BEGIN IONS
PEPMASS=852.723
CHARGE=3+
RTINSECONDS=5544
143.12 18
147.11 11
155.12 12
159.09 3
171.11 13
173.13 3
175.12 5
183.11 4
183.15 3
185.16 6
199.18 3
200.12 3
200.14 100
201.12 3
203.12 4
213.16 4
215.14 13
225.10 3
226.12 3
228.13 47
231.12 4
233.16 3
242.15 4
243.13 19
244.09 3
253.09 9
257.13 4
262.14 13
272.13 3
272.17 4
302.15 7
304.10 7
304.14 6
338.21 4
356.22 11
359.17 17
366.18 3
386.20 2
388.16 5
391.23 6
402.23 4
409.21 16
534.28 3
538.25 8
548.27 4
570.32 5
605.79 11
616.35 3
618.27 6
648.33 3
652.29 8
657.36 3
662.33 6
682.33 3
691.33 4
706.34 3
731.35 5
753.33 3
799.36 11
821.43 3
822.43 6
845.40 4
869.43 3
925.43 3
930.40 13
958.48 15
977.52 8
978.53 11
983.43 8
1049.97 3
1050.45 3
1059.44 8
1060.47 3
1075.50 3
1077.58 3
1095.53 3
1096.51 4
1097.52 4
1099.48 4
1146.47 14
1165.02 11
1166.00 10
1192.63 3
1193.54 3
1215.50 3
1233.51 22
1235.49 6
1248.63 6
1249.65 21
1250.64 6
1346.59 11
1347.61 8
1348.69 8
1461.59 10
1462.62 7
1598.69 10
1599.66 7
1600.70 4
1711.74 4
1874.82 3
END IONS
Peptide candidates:
1) [Carbamidomethyl]-AVMVSHYIHDLSSEMFNEFDK (70%)
Assigned peaks:
147.11: y1
173.13: int. LS-CO
183.11: int. LS-H2O
200.14: a2
201.12: int. LS
203.12: int. VM-CO
225.10: int. SH
228.13: b2
231.12: int. VM
244.09: int. NE
253.09: int. HD
262.14: y2
359.17: b3
366.18: int. IHD
388.16: int. SHY
409.21: y3
538.25: y4
548.27: b9++
605.79: b10++
652.29: y5
662.33: b11++
682.33: b6
799.36: y6
845.40: b7
930.40: y7
958.48: b8
1049.97: y17++
1059.44: y8
1095.53: b9
1099.48: y18++
1146.47: y9
1165.02: y19++
1215.50: y10-H2O
1233.51: y10
1346.59: y11
1598.69: y13
1711.74: y14
1874.82: y15

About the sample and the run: Taxonomy: Bos taurus. Conditions of this sample: material: anterior pituitary; time: 21 weeks of age. Peptides were produced with trypsin as the protease. The spectra come from Q Exactive HF, and fragmentation was by HCD.